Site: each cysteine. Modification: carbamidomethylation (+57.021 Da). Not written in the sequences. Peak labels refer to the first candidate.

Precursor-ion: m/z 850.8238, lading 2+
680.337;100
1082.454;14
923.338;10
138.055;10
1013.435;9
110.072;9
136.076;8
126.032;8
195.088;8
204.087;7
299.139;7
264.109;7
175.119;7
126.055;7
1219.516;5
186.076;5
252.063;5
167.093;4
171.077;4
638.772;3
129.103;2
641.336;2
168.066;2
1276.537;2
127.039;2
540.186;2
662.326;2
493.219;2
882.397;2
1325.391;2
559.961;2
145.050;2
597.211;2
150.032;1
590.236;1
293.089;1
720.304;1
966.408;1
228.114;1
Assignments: {"110.072": "immonium H", "136.076": "immonium Y", "167.093": "internal GH-CO", "175.119": "y1", "195.088": "internal GH", "299.139": "a2", "590.236": "b5-H3PO4", "638.772": "y12-H3PO4 2+", "662.326": "y6-H2O", "680.337": "y6", "720.304": "y13-H3PO4 2+", "882.397": "y8", "923.338": "b8-H3PO4", "1013.435": "y9", "1082.454": "y10-H3PO4", "1219.516": "y11-H3PO4", "1276.537": "y12-H3PO4"}
Match: YYGHS(+79.97)MSDPGTSYR (confidence 99%)
Mods: phosphorylation on S5 | Chemical formula: C70H98N19O27PS | Theoretical neutral mass: 1699.6338 Da | Precursor error: -0.4 ppm | Explained intensity: 71% | Cleavages seen: 4 of 13 | Protein's organism: Exaiptasia diaphana | Order not fixed by the main ion series: Y1-S5, S7-D8, P9-Y13

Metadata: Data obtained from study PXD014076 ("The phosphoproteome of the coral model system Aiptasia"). The sample was obtained from Exaiptasia diaphana. Sample conditions: material: whole anemones; extract: TiO2 phosphopeptide enrichment after high pH fractionation. Protein cleavage by trypsin. Where isotope peaks gave a fragment's charge, it was converted to its singly charged m/z.